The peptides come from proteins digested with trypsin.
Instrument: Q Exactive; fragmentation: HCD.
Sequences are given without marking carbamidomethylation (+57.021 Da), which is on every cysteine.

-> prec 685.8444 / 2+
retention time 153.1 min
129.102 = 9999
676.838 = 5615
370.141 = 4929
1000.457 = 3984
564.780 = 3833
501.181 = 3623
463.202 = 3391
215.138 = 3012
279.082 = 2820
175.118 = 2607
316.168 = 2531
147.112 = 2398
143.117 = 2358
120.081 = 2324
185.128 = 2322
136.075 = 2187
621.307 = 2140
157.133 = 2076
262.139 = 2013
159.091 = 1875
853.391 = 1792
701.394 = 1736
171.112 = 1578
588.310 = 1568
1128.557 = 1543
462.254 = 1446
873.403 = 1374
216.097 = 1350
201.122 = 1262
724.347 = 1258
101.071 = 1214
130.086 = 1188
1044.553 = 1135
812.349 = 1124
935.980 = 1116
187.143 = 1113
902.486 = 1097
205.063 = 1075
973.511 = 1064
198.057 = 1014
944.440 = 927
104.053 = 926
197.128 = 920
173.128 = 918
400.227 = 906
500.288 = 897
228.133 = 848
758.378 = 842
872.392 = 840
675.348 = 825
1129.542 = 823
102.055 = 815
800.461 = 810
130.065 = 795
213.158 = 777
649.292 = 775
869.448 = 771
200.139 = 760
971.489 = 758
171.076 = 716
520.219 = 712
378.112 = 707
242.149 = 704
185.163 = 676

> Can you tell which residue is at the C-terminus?
Lysine [K].

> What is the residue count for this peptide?
Residue count: 11.

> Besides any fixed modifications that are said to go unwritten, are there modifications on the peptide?
Modifications to report: none.

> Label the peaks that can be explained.
a1 = 102.055, imm. F = 120.081, y1-H2O = 129.102, y1-NH3 = 130.086, y1 = 147.112, a2 = 215.138, y2 = 262.139, y4 = 462.254, b4-H2O = 500.288, y9++ = 564.780, p-H2O++ = 676.838, y6 = 724.347, y7 = 853.391, y8 = 1000.457, y9 = 1128.557

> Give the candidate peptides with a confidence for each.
{"EIKFEFDTVDK": "99%"}